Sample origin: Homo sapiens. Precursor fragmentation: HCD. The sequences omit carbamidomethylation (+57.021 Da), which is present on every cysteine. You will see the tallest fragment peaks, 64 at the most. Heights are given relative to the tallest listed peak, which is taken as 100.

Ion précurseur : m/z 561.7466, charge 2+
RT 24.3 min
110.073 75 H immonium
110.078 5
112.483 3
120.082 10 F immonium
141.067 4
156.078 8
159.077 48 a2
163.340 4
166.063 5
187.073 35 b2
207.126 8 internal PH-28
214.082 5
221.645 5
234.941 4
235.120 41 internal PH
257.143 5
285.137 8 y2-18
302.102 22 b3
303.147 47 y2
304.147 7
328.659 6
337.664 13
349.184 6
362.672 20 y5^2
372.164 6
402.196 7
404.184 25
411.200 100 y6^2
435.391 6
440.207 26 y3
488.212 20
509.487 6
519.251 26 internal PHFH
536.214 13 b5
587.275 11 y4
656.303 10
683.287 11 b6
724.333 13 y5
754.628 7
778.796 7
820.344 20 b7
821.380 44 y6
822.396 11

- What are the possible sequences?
  1. DADPHFHHF [0.99]